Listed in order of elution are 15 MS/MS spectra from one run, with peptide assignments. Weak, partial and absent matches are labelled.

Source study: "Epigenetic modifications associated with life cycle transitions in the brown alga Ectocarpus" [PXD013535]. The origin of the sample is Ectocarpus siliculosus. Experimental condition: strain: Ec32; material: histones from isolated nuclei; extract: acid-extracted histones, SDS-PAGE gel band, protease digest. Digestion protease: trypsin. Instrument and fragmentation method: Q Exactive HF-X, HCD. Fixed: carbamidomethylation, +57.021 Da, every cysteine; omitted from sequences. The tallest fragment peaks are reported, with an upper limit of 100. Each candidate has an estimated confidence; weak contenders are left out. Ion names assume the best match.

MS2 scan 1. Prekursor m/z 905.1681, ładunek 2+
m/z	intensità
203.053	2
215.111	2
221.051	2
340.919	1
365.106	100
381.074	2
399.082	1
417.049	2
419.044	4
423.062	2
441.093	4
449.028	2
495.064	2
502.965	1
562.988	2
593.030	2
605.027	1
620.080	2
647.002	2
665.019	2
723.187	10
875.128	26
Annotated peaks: no ion series assigned
Leading candidate: unassigned
Neutral mass: 1808.322 Da

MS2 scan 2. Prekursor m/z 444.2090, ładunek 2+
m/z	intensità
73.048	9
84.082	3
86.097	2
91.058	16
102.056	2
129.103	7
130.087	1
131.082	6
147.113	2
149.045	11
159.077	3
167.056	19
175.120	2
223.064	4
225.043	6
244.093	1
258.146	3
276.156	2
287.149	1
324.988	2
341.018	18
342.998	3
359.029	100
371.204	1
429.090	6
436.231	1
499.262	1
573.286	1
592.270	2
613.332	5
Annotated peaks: {"175.12": "y1 +R", "436.23": "y3 +FN", "573.29": "y4 +H", "287.15": "y4++", "244.09": "b2 +NE", "102.06": "imm(E)"}
Leading candidate: NEAHFNR [0.80]
Neutral mass: 886.403 Da

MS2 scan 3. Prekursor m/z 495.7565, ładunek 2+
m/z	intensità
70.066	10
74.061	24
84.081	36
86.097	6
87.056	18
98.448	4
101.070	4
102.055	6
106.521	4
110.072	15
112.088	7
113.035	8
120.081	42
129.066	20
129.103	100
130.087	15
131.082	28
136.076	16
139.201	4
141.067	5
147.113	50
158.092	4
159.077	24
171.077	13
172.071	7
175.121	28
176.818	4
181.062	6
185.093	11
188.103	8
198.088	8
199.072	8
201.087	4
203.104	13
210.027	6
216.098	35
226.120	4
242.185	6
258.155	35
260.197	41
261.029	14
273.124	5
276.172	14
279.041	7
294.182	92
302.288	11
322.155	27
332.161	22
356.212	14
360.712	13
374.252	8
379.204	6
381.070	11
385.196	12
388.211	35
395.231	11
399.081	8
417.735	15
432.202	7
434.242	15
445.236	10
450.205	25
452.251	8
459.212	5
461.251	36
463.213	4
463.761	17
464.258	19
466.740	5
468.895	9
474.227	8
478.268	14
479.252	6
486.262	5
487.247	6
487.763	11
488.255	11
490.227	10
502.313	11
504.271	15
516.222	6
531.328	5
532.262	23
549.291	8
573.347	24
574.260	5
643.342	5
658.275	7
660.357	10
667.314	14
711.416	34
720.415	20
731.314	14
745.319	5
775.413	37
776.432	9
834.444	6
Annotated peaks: {"147.11": "y1 +K", "260.20": "y2 +L", "531.33": "y4 +RD", "775.41": "y6 +PM[Oxidation]", "388.21": "y6++", "445.24": "y7++ +N", "216.10": "b2 +TN", "731.31": "b6", "129.10": "y1-H2O", "130.09": "y1-NH3", "242.19": "y2-H2O", "660.36": "y5-H2O", "711.42": "y6-CH4SO", "356.21": "y6-CH4SO++", "379.20": "y6-H2O++", "198.09": "b2-H2O", "199.07": "b2-NH3", "667.31": "b6-CH4SO", "74.06": "a1", "188.10": "a2", "487.25": "p-NH3++", "516.22": "int. PM[Oxidation]RD", "70.07": "imm(P)", "84.08": "imm(K-NH3)", "86.10": "imm(L/I)", "87.06": "imm(N)", "112.09": "imm(R-NH3)"}
Leading candidate: TNPM[Oxidation]RDLK [0.70]
Neutral mass: 989.498 Da

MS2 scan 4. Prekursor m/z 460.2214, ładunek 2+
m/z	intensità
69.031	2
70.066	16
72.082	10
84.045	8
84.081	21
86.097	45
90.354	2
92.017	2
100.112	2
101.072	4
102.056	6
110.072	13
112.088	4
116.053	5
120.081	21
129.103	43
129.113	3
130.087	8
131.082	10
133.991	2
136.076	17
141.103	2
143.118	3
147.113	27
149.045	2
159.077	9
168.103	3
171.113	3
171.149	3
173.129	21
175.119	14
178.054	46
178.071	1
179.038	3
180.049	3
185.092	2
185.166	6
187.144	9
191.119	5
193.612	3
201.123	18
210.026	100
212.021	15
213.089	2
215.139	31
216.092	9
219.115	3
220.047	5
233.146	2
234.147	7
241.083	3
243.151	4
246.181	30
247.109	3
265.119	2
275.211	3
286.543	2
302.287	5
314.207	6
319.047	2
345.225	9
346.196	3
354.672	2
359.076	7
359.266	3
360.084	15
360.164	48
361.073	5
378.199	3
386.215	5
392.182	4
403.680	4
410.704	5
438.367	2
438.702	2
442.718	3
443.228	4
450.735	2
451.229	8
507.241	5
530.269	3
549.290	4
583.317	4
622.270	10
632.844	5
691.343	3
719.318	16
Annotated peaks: {"147.11": "y1 +K", "378.20": "y4 +SSG", "507.24": "y5 +E", "622.27": "y6 +D", "719.32": "y7 +P", "360.16": "y7++", "403.68": "y8++ +S", "201.12": "b2 +IS", "129.10": "y1-H2O", "130.09": "y1-NH3", "173.13": "a2", "70.07": "imm(P)", "84.05": "imm(E-H2O)", "84.08": "imm(K-NH3)", "86.10": "imm(L/I)", "102.06": "imm(E)"}
Leading candidate: ISPDESSGK [0.90]
Matched intensity: 35%; Backbone bonds with an ion: 6 of 8; Protein's organism: Ectocarpus siliculosus; Neutral mass: 918.428 Da

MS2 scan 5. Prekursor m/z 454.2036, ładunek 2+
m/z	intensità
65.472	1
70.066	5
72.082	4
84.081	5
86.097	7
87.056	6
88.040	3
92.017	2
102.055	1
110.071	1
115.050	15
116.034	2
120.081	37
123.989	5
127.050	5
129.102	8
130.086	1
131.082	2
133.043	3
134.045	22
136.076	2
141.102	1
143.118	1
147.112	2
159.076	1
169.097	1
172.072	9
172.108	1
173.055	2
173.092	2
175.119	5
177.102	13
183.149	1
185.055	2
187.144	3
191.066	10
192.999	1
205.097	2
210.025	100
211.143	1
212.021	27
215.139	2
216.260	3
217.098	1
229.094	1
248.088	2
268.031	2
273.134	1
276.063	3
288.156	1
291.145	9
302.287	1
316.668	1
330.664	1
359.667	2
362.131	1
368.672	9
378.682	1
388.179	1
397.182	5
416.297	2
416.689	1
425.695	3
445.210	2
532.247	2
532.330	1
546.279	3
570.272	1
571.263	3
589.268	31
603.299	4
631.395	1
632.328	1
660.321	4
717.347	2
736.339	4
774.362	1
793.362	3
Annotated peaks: {"134.05": "y1 +D", "191.07": "y2 +G", "248.09": "y3 +G", "362.13": "y5 +GG", "532.25": "y6 +R[Methyl]", "589.27": "y7 +G", "736.34": "y8 +F", "368.67": "y8++", "793.36": "y9 +G", "397.18": "y9++", "425.70": "y10++ +G", "115.05": "b2 +GG", "172.07": "b3 +G", "546.28": "b6 +FGR[Methyl]", "603.30": "b7 +G", "660.32": "b8 +G", "330.66": "b8++", "717.35": "b9 +G", "774.36": "b10 +G", "116.03": "y1-H2O", "173.06": "y2-H2O", "571.26": "y7-H2O", "359.67": "y8-H2O++", "388.18": "y9-H2O++", "416.69": "y10-H2O++", "378.68": "b10-H2O++", "87.06": "a2", "632.33": "a8", "177.10": "int. GF-CO", "205.10": "int. GF", "229.09": "int. GGGG", "88.04": "imm(D)", "120.08": "imm(F)"}
Leading candidate: GGGFGR[Methyl]GGGGD [0.98]
Matched intensity: 47%; Backbone bonds with an ion: 10 of 10; Protein's organism: Ectocarpus siliculosus; Neutral mass: 906.393 Da

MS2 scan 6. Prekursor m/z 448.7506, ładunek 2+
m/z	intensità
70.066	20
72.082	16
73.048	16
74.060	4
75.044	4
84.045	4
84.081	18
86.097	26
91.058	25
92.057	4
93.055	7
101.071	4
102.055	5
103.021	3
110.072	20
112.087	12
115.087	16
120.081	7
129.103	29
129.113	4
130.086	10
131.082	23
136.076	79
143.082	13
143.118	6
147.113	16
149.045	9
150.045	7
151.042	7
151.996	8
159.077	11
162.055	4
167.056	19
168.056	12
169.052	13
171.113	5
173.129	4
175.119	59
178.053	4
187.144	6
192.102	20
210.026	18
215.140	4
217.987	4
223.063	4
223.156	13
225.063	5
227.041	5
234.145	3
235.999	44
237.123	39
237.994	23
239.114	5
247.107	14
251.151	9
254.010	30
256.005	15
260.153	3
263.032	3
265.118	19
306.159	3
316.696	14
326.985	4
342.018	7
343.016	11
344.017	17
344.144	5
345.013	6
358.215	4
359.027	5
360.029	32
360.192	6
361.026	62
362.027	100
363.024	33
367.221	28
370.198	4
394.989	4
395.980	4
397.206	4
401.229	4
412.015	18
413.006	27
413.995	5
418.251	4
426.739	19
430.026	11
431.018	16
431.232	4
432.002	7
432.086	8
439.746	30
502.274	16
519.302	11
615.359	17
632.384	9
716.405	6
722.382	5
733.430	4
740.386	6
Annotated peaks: {"175.12": "y1 +R", "418.25": "y3 +SR", "519.30": "y4 +T", "260.15": "y4++", "632.38": "y5 +L", "316.70": "y5++", "733.43": "y6 +T", "367.22": "y6++", "265.12": "b2 +YT", "722.38": "b6", "401.23": "y3-NH3", "502.27": "y4-NH3", "251.15": "y4-H2O++", "615.36": "y5-NH3", "716.41": "y6-NH3", "358.22": "y6-H2O++", "247.11": "b2-H2O", "360.19": "b3-H2O", "237.12": "a2", "439.75": "p-H2O++", "74.06": "imm(T)", "86.10": "imm(L/I)", "112.09": "imm(R-NH3)", "129.11": "imm(R)", "136.08": "imm(Y)"}
Leading candidate: YTLTSRR [0.80]
Neutral mass: 895.487 Da

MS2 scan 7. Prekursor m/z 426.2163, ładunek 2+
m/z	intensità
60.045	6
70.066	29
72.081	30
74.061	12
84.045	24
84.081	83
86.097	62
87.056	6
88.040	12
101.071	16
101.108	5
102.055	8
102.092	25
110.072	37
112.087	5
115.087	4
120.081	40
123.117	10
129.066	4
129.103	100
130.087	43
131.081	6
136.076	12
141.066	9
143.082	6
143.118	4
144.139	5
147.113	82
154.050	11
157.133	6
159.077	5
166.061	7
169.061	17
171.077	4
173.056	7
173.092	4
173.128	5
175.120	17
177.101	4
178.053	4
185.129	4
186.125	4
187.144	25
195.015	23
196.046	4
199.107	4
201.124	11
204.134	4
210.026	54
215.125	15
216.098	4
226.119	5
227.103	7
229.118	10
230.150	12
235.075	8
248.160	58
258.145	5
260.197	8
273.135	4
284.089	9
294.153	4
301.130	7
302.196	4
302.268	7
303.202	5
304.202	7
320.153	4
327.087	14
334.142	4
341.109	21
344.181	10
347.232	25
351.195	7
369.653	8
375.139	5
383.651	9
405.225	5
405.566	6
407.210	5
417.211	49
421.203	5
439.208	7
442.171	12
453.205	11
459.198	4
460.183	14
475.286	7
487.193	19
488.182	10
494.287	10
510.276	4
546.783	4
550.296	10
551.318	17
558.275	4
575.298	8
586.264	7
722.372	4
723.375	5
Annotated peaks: {"147.11": "y1 +K", "248.16": "y2 +T", "347.23": "y3 +V", "551.32": "y5 +GF", "723.38": "y7 +GD", "129.10": "y1-H2O", "130.09": "y1-NH3", "230.15": "y2-H2O", "169.06": "b2-NH3", "284.09": "b3-NH3", "341.11": "b4-NH3", "487.19": "b5-H2O", "488.18": "b5-NH3", "586.26": "b6-H2O", "101.07": "a1", "417.21": "p-H2O++", "72.08": "imm(V)", "74.06": "imm(T)", "84.05": "imm(Q-NH3)", "84.08": "imm(K-NH3)", "88.04": "imm(D)", "101.11": "imm(K)", "120.08": "imm(F)"}
Leading candidate: QGDGFVTK [0.90]
Matched intensity: 49%; Backbone bonds with an ion: 5 of 7; Protein's organism: Ectocarpus siliculosus; Neutral mass: 850.418 Da

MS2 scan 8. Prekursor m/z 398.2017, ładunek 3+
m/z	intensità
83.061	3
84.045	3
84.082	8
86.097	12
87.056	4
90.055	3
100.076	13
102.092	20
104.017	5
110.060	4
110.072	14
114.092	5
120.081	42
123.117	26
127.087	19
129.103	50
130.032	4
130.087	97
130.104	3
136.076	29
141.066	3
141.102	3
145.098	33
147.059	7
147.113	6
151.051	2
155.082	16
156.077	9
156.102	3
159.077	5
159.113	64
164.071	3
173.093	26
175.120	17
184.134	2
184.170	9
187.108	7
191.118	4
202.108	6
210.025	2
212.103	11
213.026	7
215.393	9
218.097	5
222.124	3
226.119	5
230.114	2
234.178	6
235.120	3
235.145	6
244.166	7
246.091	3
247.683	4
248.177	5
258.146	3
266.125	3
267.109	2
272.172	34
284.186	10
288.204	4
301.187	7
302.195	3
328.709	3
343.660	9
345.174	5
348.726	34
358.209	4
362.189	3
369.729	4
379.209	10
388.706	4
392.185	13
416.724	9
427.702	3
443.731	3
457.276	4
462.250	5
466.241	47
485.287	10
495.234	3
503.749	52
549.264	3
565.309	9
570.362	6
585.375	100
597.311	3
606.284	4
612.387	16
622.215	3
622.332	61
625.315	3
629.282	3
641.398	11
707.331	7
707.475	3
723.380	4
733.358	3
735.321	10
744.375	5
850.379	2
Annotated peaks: no ion series assigned
Leading candidate: not identified
Neutral mass: 1191.583 Da

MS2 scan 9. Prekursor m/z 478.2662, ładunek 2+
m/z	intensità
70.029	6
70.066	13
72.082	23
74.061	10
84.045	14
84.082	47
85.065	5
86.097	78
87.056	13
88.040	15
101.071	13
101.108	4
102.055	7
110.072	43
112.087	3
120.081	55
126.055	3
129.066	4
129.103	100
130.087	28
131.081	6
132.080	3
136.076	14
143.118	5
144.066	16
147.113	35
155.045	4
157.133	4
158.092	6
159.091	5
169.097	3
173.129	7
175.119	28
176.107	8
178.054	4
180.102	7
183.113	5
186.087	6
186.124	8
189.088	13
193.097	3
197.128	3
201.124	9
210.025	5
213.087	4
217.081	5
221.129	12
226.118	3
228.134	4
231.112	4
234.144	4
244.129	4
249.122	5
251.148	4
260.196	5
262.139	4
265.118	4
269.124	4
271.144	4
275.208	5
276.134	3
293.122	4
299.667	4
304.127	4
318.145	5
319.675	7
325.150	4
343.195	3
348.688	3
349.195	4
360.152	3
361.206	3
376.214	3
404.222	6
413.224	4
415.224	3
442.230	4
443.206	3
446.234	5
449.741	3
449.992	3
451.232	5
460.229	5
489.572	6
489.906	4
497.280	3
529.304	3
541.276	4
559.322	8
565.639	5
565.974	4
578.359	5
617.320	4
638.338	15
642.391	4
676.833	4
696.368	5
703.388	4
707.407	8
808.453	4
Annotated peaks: {"147.11": "y1 +K", "275.21": "y2 +K", "578.36": "y5 +VGF", "707.41": "y6 +E", "808.45": "y7 +T", "249.12": "b2 +FT", "129.10": "y1-H2O", "130.09": "y1-NH3", "231.11": "b2-H2O", "360.15": "b3-H2O", "221.13": "a2", "72.08": "imm(V)", "74.06": "imm(T)", "84.05": "imm(E-H2O)", "84.08": "imm(K-NH3)", "101.11": "imm(K)", "102.06": "imm(E)", "120.08": "imm(F)"}
Leading candidate: FTEVGFKK [0.65]
Neutral mass: 954.518 Da

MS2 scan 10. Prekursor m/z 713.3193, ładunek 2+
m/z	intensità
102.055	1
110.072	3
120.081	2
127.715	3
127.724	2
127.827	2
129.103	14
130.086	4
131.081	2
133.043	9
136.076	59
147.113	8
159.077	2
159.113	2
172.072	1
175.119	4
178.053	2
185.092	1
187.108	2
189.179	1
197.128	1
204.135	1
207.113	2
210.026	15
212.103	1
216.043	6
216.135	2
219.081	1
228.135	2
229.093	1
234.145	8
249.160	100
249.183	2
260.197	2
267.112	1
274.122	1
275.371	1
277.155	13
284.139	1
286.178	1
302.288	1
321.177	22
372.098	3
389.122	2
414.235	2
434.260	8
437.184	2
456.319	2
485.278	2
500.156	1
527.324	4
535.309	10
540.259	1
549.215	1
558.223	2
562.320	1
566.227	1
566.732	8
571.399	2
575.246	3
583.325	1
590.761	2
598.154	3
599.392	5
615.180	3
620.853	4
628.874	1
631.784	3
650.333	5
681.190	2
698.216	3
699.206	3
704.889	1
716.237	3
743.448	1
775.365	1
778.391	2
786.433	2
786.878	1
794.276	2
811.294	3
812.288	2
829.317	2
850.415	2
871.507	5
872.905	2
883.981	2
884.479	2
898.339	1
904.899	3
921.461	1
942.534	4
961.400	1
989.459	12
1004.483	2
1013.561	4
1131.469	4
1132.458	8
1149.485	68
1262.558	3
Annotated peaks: no ion series assigned
Leading candidate: none found
Neutral mass: 1424.624 Da

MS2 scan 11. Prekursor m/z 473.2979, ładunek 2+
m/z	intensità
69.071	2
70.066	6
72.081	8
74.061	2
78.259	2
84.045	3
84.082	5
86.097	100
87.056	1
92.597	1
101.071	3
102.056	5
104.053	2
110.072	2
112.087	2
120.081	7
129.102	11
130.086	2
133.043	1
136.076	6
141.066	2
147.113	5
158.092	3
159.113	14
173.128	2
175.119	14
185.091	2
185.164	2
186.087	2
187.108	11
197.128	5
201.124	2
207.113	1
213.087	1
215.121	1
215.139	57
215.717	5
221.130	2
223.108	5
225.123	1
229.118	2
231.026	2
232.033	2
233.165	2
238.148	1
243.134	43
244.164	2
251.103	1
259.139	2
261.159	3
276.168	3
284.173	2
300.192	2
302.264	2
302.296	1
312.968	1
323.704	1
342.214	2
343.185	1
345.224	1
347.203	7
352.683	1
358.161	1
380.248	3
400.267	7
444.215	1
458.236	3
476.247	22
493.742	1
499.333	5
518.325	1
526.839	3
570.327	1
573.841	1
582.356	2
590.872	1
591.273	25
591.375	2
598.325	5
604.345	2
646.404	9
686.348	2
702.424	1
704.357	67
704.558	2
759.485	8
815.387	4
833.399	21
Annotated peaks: {"175.12": "y1 +R", "400.27": "y3 +PK", "499.33": "y4 +V", "646.40": "y5 +F", "323.70": "y5++", "759.49": "y6 +L", "380.25": "y6++", "187.11": "b2 +SV", "300.19": "b3 +L", "158.09": "y1-NH3", "159.11": "a2", "70.07": "imm(P)", "72.08": "imm(V)", "84.08": "imm(K-NH3)", "86.10": "imm(L/I)", "112.09": "imm(R-NH3)", "120.08": "imm(F)"}
Leading candidate: SVLFVPKR [0.35]
Neutral mass: 944.581 Da

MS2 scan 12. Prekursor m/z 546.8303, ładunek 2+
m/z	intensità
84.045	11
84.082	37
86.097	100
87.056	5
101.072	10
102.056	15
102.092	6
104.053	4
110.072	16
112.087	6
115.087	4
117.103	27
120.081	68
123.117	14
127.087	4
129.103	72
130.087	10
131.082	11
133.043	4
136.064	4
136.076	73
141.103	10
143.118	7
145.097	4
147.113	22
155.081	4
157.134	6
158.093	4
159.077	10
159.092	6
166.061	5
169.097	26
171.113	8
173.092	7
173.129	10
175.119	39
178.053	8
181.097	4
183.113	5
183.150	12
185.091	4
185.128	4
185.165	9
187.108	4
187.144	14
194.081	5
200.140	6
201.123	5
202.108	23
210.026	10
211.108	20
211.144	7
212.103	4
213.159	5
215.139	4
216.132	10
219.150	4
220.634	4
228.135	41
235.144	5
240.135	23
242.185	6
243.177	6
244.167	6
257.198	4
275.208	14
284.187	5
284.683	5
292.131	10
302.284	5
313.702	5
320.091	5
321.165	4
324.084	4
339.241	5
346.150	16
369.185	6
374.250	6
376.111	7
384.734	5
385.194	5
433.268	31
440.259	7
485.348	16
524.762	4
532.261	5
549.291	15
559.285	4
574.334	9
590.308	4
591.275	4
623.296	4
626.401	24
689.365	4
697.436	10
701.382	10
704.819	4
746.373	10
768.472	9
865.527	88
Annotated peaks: {"175.12": "y1 +R", "626.40": "y5", "313.70": "y5++", "697.44": "y6 +A", "768.47": "y7 +A", "865.53": "y8 +P", "433.27": "y8++", "228.14": "b2 +VQ", "158.09": "y1-NH3", "211.11": "b2-NH3", "200.14": "a2", "240.14": "int. PAA", "84.05": "imm(Q-NH3)", "86.10": "imm(L/I)", "101.07": "imm(Q)", "112.09": "imm(R-NH3)"}
Leading candidate: VQPAAPLLQR [0.70]
Neutral mass: 1091.646 Da

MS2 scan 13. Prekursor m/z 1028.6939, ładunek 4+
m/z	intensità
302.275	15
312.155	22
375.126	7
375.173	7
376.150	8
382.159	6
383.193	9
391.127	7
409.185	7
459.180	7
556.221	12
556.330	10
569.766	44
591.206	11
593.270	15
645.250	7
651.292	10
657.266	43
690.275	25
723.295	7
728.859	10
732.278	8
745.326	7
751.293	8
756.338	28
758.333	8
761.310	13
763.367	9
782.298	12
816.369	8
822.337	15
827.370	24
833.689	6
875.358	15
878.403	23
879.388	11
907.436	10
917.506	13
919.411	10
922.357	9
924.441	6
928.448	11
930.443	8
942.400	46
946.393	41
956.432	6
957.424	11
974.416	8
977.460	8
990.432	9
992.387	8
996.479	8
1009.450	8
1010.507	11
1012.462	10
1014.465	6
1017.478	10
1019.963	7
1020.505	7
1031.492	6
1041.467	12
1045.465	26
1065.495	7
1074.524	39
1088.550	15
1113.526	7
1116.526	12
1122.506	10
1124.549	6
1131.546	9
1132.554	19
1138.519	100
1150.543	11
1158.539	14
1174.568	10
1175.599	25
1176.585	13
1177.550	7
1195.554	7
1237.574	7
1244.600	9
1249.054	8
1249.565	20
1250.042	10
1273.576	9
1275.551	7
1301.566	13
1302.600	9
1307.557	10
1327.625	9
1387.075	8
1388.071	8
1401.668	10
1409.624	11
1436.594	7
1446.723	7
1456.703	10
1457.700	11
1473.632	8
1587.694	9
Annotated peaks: no ion series assigned
Leading candidate: unknown
Neutral mass: 4110.746 Da

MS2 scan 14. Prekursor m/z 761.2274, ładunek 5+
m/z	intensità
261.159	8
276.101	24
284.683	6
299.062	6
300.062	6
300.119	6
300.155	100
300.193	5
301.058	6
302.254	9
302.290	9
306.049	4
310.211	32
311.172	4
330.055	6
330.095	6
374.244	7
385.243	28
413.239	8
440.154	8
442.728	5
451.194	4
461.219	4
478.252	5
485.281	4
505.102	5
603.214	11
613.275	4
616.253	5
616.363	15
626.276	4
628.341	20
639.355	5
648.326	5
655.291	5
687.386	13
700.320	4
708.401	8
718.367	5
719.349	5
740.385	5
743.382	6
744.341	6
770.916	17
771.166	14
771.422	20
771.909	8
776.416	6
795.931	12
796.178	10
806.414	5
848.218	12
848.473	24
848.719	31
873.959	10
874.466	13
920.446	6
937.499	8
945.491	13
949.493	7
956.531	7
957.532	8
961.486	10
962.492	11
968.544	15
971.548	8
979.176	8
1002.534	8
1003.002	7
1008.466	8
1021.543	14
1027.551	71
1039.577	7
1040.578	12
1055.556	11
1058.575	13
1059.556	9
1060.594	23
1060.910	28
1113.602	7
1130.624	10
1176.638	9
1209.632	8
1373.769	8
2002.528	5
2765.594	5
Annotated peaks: {"708.40": "y7", "968.54": "y9 +FL", "1039.58": "y10 +A", "1176.64": "y11 +H", "1058.58": "y19++", "848.47": "y23+++", "1060.59": "y29+++", "1130.62": "y31+++ +PI", "300.16": "b3 +LAD", "413.24": "b4 +I", "1027.55": "b19++", "1373.77": "b25-NH3++", "385.24": "a4", "310.21": "int. PIV", "311.17": "int. PVN"}
Leading candidate: LADIPIVPVNLNKIDADHDLLKAFHAFLYGGVGKK [0.90]
Matched intensity: 37%; Backbone bonds with an ion: 10 of 34; Protein's organism: Ectocarpus siliculosus; Neutral mass: 3801.101 Da

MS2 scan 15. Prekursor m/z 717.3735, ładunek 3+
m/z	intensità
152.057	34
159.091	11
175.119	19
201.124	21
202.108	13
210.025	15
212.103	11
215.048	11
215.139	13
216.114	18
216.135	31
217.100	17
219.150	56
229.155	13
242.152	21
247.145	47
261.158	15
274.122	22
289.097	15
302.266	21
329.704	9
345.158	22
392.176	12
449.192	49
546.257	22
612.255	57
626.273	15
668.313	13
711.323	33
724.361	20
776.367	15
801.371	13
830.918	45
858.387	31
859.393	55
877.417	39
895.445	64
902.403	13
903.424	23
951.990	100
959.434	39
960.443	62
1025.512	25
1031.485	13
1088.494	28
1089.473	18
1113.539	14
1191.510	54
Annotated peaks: no ion series assigned
Leading candidate: unassigned
Neutral mass: 2149.099 Da